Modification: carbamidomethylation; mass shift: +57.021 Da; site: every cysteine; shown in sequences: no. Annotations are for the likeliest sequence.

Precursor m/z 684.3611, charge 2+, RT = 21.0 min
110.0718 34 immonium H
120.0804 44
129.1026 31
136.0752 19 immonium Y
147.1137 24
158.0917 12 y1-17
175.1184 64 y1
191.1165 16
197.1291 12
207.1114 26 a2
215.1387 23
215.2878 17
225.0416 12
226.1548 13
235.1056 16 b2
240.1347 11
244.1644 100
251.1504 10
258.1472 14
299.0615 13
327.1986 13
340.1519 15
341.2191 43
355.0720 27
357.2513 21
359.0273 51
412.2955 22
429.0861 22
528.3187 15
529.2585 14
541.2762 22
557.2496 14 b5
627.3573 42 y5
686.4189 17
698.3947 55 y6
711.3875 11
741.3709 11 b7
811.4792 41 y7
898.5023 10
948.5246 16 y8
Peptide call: AYANHLAPQNIR (near certain)
Modifications: none | Molecular formula: C60H94N20O17 | Mass error: -2.1 ppm | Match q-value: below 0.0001 | Taxon: Mycobacterium tuberculosis | Order not fixed by the main ion series: A1-Y2, A3-N4, P8-I11

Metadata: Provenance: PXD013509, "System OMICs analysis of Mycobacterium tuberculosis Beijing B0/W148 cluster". organism=Mycobacterium tuberculosis. Sample details: material: cells; medium: Middlebrook 7H9 with OADC; extract: whole-cell lysate, in-gel trypsin digest. Protease: trypsin. For these measurements the instrument was Q Exactive.